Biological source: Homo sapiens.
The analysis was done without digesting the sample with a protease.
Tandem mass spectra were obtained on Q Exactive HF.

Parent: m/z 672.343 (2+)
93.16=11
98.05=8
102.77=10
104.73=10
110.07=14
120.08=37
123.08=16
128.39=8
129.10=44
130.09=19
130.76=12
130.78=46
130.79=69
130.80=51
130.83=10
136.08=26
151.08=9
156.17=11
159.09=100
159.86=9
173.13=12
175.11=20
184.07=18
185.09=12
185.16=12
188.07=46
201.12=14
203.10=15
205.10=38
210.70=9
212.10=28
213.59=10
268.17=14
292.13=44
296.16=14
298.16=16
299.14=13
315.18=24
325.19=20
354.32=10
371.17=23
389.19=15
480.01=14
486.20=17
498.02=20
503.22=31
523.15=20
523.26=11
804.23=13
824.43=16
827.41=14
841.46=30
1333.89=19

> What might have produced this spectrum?
TTWKPLNPNSW
Match confidence: high

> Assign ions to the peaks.
y1 205.10; y2 292.13; y4 503.22; y7 827.41; b2 203.10; b3 389.19; b7 841.46; y4-NH3 486.20; b2-H2O 185.09; b3-H2O 371.17; b7-NH3 824.43; a2 175.11; internal PNS 299.14; internal PLN 325.19; immonium W 159.09

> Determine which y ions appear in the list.
y1, y2, y4 and y7.